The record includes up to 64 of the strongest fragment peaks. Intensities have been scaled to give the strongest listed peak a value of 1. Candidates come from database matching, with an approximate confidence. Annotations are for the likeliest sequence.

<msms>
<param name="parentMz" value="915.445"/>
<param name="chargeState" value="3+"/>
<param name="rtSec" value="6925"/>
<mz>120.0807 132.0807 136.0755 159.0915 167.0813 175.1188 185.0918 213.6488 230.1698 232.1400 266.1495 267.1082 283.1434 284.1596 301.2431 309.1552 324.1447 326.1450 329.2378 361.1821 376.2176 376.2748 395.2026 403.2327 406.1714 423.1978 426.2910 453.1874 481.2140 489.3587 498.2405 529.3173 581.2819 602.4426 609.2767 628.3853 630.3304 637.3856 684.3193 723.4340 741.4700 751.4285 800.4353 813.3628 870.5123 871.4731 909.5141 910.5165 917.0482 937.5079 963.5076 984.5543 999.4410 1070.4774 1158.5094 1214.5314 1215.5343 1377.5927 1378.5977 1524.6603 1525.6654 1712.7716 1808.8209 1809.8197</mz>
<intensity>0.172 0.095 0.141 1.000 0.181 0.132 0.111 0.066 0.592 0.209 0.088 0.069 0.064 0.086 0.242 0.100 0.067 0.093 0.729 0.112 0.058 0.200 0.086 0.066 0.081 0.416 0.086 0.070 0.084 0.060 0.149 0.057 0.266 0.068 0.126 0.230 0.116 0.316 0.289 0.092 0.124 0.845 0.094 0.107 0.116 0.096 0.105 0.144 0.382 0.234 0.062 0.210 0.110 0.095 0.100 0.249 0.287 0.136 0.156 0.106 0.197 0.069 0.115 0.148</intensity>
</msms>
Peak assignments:
175.1188,y1
232.1400,y2
361.1821,y3
498.2405,y4
684.3193,y5
813.3628,y6
999.4410,y7
1070.4774,y8
1214.5314,y10
1377.5927,y11
1524.6603,y12
329.2378,b1
426.2910,b2
637.3856,b4
751.4285,b5
937.5079,b6
481.2140,y4-NH3
301.2431,a1
723.4340,a5
909.5141,a6
167.0813,int PS-H2O
185.0918,int PS
266.1495,int PSV-H2O
267.1082,int HE
284.1596,int PSV
309.1552,int PPN
324.1447,int WH
326.1450,int PNN
423.1978,int PPNN
453.1874,int EWH
609.2767,int PPNNW
120.0807,imm(F)
136.0755,imm(Y)
159.0915,imm(W)
230.1698,cleaved tag
1215.5343,y10 M+1
1378.5977,y11 M+1
Candidates, best first:
1. [+229.1629]-VPPNNWPSVFYGSAWEWHEGR [0.99]
Modified residues: a TMT 6/10/11-plex tag on the N-terminus
Elemental formula: C127[13C]4H175N32[15N]O33
Calculated mass: 2743.3135 Da
Intensity explained: 71%
Bond coverage: 16 of 20
Residues the ladder does not order: P3-N4, P7-V9, G12-S13

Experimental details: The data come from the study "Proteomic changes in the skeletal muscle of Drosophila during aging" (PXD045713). The origin of the sample is Drosophila melanogaster. Conditions of this sample: run type: fraction series; strain: w1118; material: thorax (skeletal muscle), male; mixed conditions: age 1 week and 8 weeks; fraction: 7. Protein cleavage by trypsin. Acquisition details: instrument Orbitrap Fusion, fragmentation HCD.